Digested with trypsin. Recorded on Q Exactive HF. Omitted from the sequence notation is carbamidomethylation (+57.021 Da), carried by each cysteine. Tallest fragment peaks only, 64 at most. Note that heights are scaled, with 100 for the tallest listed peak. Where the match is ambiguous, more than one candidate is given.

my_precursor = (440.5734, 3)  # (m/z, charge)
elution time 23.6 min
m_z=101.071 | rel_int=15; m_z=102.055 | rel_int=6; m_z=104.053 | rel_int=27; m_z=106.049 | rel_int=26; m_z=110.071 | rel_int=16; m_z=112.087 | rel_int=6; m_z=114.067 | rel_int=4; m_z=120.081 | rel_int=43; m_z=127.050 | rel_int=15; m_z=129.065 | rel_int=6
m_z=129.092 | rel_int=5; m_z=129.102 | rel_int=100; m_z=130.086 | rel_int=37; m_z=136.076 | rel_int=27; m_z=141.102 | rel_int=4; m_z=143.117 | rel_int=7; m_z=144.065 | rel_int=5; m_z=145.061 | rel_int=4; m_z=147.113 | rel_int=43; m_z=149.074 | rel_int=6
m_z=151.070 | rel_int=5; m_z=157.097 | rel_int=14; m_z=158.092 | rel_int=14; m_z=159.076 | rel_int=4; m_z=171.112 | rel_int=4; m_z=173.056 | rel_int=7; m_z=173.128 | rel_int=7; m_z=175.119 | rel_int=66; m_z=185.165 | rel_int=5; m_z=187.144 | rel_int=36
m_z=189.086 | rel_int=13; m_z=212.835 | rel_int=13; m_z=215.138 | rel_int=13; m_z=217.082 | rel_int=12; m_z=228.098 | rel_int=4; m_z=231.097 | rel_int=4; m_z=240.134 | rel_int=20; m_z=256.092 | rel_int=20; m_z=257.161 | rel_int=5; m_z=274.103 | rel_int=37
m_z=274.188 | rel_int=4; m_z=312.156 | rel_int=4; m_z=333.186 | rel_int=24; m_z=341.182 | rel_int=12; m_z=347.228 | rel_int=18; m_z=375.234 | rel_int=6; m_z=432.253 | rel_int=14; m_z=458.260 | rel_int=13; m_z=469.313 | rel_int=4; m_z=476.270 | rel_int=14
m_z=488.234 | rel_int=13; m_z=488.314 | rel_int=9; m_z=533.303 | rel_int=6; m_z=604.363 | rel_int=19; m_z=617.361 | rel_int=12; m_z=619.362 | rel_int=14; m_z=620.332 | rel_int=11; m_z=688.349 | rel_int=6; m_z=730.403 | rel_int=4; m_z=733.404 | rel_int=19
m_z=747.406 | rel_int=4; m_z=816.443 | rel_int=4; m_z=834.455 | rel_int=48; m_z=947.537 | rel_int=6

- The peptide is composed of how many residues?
  12 residues.

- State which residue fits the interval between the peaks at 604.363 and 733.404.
  The distance between the peaks is 129.041, which fits the residue mass of glutamate (E), 129.043.

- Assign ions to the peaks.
  102.055	imm. E
129.102	a2
130.086	y1-NH3
147.113	y1
157.097	b2
256.092	int(GDT-H2O)
274.103	int(GDT)
347.228	y3
458.260	y4-H2O
476.270	y4
488.234	int(TEKE)
604.363	y5
733.404	y6
816.443	y7-H2O
834.455	y7
947.537	y8

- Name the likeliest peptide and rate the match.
  VGDTLTEKESLK
ID confidence: very high, 99%
Other possibilities: none close